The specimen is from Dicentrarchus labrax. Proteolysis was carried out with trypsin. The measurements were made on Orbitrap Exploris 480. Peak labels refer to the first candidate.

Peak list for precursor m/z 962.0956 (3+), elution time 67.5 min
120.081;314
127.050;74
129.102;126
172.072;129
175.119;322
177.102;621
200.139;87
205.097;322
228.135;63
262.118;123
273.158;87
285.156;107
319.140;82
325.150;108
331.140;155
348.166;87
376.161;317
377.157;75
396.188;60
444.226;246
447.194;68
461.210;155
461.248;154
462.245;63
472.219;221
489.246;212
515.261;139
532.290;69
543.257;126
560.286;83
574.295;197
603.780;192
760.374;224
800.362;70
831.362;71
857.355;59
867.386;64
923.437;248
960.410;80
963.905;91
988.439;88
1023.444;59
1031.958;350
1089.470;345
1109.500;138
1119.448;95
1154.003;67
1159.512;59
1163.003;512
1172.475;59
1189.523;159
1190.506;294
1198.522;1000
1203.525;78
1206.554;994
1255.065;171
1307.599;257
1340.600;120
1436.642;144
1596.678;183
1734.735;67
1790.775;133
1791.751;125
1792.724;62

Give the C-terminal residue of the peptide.
Residue: arginine (R).

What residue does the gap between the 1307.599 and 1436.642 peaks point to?
The separation is 129.043, consistent with glutamate (E) at residue mass 129.043.

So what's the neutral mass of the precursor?
Evaluating 3 × (m/z − 1.00728) gives 2883.265 Da.

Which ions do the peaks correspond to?
| m/z | ion |
|---|---|
| 120.081 | F immonium |
| 172.072 | GN internal |
| 175.119 | y1 |
| 177.102 | a2 |
| 200.139 | NI-CO internal |
| 205.097 | b2 |
| 228.135 | NI internal |
| 262.118 | b3 |
| 273.158 | SGK internal |
| 285.156 | GNI internal |
| 319.140 | FGN internal |
| 348.166 | a4 |
| 376.161 | b4 |
| 461.210 | y4 |
| 461.248 | a5 |
| 472.219 | b5-NH3 |
| 489.246 | b5 |
| 532.290 | a6 |
| 543.257 | b6-NH3 |
| 560.286 | b6 |
| 574.295 | y5 |
| 603.780 | y10++ |
| 760.374 | y6 |
| 831.362 | b16-NH3++ |
| 923.437 | y7 |
| 988.439 | y17++ |
| 1023.444 | y18-NH3++ |
| 1031.958 | y18++ |
| 1089.470 | y19++ |
| 1109.500 | y9 |
| 1154.003 | y20-H2O++ |
| 1163.003 | y20++ |
| 1189.523 | y10-NH3 |
| 1198.522 | y21++ |
| 1203.525 | b22-H2O++ |
| 1206.554 | y10 |
| 1255.065 | y22++ |
| 1307.599 | y11 |
| 1340.600 | y24++ |
| 1436.642 | y12 |
| 1596.678 | y13 |

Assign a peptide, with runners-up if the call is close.
  GFGNIAFDSGKGHC[Carbamidomethyl]ETPGEYWLGNDR	near certain

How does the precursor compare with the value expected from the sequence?
The mass error is -0.7 ppm, as the calculated m/z is 962.0963.